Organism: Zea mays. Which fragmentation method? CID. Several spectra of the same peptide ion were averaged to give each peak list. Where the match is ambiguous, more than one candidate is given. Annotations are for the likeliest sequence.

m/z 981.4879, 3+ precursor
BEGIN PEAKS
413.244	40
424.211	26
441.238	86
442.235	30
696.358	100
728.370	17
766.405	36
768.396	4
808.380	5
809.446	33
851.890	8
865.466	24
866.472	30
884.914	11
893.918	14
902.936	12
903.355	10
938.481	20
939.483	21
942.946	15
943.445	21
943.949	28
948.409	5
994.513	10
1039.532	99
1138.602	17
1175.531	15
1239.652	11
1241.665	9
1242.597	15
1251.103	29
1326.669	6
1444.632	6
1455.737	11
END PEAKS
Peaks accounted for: [(696.358, "y6"), (809.446, "y7 +L"), (938.481, "y8 +E"), (1039.532, "y9 +T"), (1138.602, "y10 +V"), (1239.652, "y11 +T"), (1326.669, "y12 +S"), (1455.737, "y13 +Q[+0.9840]"), (728.370, "y13^2"), (441.238, "b5"), (766.405, "b8 +PDI"), (865.466, "b9 +V"), (994.513, "b10 +E"), (1242.597, "y22-H2O^2"), (424.211, "b5-NH3"), (413.244, "a5"), (442.235, "b5+i"), (939.483, "y8+i")]
Hits:
1) GLNGVPDIVEC[+57.0215]SFVQ[+0.9840]STVTELPFFASK, 90%
Chemical formula: C133H204N30O43S
Monoisotopic mass: 2941.4419 Da
Cleavages seen: 12 of 26
Residues the ladder does not order: G1-V5, P6-I8, C11-V14, P22-K27